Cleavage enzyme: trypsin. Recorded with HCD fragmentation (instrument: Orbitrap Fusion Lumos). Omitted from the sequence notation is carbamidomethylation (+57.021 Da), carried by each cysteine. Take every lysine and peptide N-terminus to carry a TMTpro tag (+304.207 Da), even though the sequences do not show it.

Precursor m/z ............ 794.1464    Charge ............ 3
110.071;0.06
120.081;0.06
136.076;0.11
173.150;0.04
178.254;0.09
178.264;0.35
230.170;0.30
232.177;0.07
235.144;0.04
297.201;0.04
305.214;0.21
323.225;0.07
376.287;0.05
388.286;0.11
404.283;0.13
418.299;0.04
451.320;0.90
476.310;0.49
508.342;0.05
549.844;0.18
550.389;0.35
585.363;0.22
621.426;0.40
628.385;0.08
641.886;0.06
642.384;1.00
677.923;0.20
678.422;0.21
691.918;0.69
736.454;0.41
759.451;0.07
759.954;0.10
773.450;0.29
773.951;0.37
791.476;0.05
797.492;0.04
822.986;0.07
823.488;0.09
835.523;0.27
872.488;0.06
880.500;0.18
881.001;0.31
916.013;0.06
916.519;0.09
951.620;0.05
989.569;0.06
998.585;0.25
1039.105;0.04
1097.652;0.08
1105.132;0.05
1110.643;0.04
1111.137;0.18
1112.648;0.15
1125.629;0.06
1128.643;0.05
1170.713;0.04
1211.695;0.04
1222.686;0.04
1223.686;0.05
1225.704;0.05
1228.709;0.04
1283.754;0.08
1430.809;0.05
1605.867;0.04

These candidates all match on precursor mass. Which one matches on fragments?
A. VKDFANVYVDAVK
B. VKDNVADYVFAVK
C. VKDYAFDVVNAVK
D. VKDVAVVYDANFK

Option A.

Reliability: 90%
Fragment annotation:
642.384  b6²⁺
451.320  y1
691.918  b7²⁺
476.310  b3²⁺
736.454  y4
621.426  y3
773.951  b8²⁺ isotope
550.389  y2
881.001  b10²⁺ isotope
773.450  b8²⁺
835.523  y5
998.585  y6
585.363  b5²⁺
305.214  cleaved tag
880.500  b10²⁺
549.844  b4²⁺
404.283  b1
136.076  immonium Y
823.488  b9²⁺ isotope
916.519  b11²⁺ isotope
1097.652  y7
1283.754  b6
822.986  b9²⁺
916.013  b11²⁺
120.081  immonium F
376.287  a1
951.620  b3
1211.695  y8